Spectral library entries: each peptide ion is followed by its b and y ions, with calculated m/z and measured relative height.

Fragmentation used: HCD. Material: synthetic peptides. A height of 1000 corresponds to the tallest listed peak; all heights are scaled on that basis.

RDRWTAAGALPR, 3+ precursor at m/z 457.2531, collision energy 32
1. 175.119 (375) y1
2. 214.622 (375) b3++
3. 272.135 (250) b2
4. 272.172 (375) y2
5. 385.256 (125) y3
6. 456.293 (250) y4
7. 457.733 (250) b8++
8. 493.252 (1000) b9++
9. 513.314 (1000) y5
10. 549.794 (1000) b10++
11. 584.352 (750) y6
12. 607.325 (375) y11++
13. 655.389 (375) y7
14. 756.436 (125) y8

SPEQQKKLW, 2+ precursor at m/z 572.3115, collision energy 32
1. 185.092 (500) b2
2. 205.097 (808) y1
3. 314.135 (308) b3
4. 318.181 (461) y2
5. 413.725 (192) b7++
6. 442.193 (192) b4
7. 446.276 (231) y3
8. 470.267 (923) b8++
9. 480.269 (115) y7++
10. 528.795 (1000) y8++
11. 570.252 (192) b5
12. 574.371 (231) y4
13. 698.347 (269) b6
14. 702.430 (154) y5
15. 826.442 (385) b7
16. 830.488 (192) y6
17. 939.526 (269) b8
18. 959.531 (192) y7

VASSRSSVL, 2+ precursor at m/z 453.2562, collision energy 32
1. 132.102 (150) y1
2. 171.113 (220) b2
3. 231.170 (20) y2
4. 338.175 (10) b7++
5. 501.278 (10) b5
6. 561.336 (20) y5
7. 648.367 (90) y6
8. 675.342 (220) b7
9. 735.400 (1000) y7
10. 774.410 (150) b8
11. 806.437 (640) y8

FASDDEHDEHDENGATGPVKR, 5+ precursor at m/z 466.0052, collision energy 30
1. 175.119 (270) y1
2. 219.113 (270) b2
3. 250.171 (660) y4++
4. 278.682 (570) y5++
5. 303.214 (290) y2
6. 306.145 (20) b3
7. 329.206 (320) y6++
8. 364.724 (40) y7++
9. 393.235 (160) y8++
10. 402.282 (370) y3
11. 427.550 (50) y12+++
12. 450.257 (110) y9++
13. 470.564 (60) y13+++
14. 499.335 (780) y4
15. 508.906 (40) y14+++
16. 514.778 (90) y10++
17. 554.592 (180) y15+++
18. 556.357 (1000) y5
19. 557.205 (30) b15+++
20. 572.291 (150) y11++
21. 597.607 (70) y16+++
22. 635.949 (160) y17+++
23. 640.821 (40) y12++
24. 657.404 (870) y6
25. 674.291 (340) y18+++
26. 703.302 (230) y19+++
27. 705.342 (70) y13++
28. 728.441 (120) y7
29. 771.274 (40) b13++
30. 785.463 (200) y8
31. 799.785 (70) b14++
32. 831.385 (50) y15++
33. 899.506 (110) y9
34. 1028.548 (40) y10
35. 1143.575 (30) y11

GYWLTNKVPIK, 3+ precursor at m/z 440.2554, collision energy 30
1. 147.113 (432) y1
2. 221.092 (216) b2
3. 260.197 (108) y2
4. 349.732 (54) y6++
5. 357.250 (1000) y3
6. 400.255 (243) y7++
7. 407.171 (54) b3
8. 456.318 (216) y4
9. 456.797 (378) y8++
10. 549.837 (459) y9++
11. 584.413 (81) y5
12. 698.456 (216) y6
13. 799.504 (811) y7
14. 912.588 (189) y8

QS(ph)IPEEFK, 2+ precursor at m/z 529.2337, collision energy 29
1. 147.113 (90) y1
2. 294.181 (180) y2
3. 296.064 (30) b2
4. 325.163 (470) y5++
5. 381.705 (10) y6++
6. 409.148 (10) b3
7. 423.224 (60) y3
8. 552.266 (70) y4
9. 649.319 (1000) y5
10. 762.403 (50) y6
11. 929.402 (20) y7

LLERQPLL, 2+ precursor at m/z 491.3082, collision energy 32
1. 132.102 (160) y1
2. 227.175 (180) b2
3. 245.186 (50) y2
4. 320.692 (300) b5++
5. 342.239 (90) y3
6. 369.219 (220) b6++
7. 470.297 (20) y4
8. 512.319 (170) b4
9. 626.398 (160) y5
10. 640.378 (1000) b5
11. 737.430 (150) b6
12. 755.441 (940) y6
13. 850.515 (190) b7
14. 868.525 (340) y7